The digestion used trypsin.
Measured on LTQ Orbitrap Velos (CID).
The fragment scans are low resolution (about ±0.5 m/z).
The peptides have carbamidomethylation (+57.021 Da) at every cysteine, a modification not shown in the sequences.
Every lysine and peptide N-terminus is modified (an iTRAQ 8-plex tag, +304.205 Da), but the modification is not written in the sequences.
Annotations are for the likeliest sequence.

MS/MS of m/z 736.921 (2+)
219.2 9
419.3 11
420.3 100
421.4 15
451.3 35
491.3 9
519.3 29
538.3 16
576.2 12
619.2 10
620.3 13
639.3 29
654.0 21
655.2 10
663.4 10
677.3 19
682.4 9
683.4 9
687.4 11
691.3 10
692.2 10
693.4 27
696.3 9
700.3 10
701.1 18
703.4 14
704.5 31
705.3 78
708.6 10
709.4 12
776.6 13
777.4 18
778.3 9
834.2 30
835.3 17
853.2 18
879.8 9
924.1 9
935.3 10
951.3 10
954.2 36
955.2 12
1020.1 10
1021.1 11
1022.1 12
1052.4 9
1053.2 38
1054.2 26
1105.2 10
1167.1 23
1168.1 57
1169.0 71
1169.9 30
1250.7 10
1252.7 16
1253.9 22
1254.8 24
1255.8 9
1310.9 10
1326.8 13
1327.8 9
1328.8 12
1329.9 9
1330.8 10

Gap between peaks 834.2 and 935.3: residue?
Subtraction gives 101.1, which matches the residue mass of threonine (T) (101.0).

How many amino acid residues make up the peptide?
Residues: 8.

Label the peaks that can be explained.
y1 (451.3); y2 (538.3); y3 (639.3); y6 (954.2); y7 (1053.2); b1 (420.3); b2 (519.3); b3 (620.3); b5 (834.2); b6 (935.3); a2 (491.3); b1 13C (421.4); b5 13C (835.3); y6 13C (955.2); y7 13C (1054.2)

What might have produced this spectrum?
DVTDVTSK [near certain, 98%]